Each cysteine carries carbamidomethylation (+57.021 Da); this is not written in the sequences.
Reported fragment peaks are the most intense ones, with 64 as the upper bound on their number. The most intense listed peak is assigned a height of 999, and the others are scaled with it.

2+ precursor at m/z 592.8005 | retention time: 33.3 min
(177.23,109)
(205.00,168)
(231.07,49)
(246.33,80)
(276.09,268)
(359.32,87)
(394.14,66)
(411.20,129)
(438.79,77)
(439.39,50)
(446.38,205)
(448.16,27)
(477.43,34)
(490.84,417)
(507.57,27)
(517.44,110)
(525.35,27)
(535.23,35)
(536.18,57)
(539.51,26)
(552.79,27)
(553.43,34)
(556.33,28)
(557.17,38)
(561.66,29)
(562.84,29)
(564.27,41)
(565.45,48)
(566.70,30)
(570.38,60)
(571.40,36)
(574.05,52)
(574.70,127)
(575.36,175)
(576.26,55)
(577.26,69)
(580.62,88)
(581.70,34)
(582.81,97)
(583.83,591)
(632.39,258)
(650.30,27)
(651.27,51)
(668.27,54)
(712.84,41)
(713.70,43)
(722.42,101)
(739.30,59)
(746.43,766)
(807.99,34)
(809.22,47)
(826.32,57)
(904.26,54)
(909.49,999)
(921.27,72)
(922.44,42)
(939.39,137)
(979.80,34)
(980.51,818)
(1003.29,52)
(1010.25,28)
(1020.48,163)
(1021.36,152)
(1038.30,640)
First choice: GFAYNDASLVK
Chance of being right: 0.99
Monoisotopic mass: 1183.5873 Da | Cleavages seen: 9 of 10 | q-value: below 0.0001 | Precursor neutral mass: 1183.586 Da | Order not fixed by the main ion series: G1-F2
Annotated peaks: {"a2": 177.23, "b2": 205.00, "y2": 246.33, "b3": 276.09, "y3": 359.32, "a4": 411.20, "b4": 439.39, "y4": 446.38, "y9^2": 490.84, "y5": 517.44, "b5-18": 535.23, "b5-17": 536.18, "b5": 553.43, "parent-18^2": 583.83, "y6": 632.39, "b6-18": 650.30, "b6-17": 651.27, "b6": 668.27, "b7-17": 722.42, "b7": 739.30, "y7": 746.43, "b8": 826.32, "y8": 909.49, "b9": 939.39, "y9": 980.51, "b10-18": 1020.48, "b10": 1038.30}

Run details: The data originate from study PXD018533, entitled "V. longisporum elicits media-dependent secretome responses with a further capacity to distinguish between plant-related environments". Organism of origin: Verticillium longisporum. Cleavage enzyme: trypsin. The fragmentation method was CID, and the measurements were made on LTQ Orbitrap Velos. Fragment masses are of low resolution, good to about 0.5 m/z.